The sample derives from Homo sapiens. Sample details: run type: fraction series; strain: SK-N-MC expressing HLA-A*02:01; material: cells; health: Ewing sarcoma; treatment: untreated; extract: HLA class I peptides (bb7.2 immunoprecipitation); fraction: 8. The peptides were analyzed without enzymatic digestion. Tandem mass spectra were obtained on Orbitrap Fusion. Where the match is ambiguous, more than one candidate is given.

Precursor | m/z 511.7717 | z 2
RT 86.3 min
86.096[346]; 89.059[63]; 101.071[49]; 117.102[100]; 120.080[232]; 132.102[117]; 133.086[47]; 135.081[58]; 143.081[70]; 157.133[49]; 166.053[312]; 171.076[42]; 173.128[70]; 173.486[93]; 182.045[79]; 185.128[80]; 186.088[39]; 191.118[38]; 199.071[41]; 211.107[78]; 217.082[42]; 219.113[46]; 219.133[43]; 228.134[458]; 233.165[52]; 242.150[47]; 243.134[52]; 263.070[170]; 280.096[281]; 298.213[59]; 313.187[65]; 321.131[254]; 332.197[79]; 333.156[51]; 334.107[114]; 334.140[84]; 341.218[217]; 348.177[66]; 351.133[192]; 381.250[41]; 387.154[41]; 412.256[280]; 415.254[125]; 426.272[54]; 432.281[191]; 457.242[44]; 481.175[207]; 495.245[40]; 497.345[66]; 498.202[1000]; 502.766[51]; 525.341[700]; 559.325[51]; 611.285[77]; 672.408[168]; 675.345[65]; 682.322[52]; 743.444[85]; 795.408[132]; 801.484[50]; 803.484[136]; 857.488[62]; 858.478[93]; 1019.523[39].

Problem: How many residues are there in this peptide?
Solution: Its length is 9 residues.

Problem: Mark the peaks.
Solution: y1 +M[+15.9949] = 166.053; y2 +N = 280.096; y3 +A = 351.133; y4 +F = 498.202; y5 +I = 611.285; y6 +A = 682.322; y7 +L = 795.408; b2 +VQ = 228.134; b3 +L = 341.218; b4 +A = 412.256; b5 +I = 525.341; b6 +F = 672.408; b7 +A = 743.444; b8 +N = 857.488; y2-NH3 = 263.070; y3-NH3 = 334.107; y4-NH3 = 481.175; b2-NH3 = 211.107; a5 = 497.345; prec-H2O^2 = 502.766; int LA-CO = 157.133; int LA = 185.128; int AN = 186.088; int FA-CO = 191.118; int FA = 219.113; int QL = 242.150; int LAI = 298.213; int QLA = 313.187; int AIF = 332.197; int FAN = 333.156; int QLAI = 426.272; imm(L/I) = 86.096; imm(Q) = 101.071; imm(F) = 120.080

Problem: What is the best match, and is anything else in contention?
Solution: VQLAIFANM[+15.9949] 0.99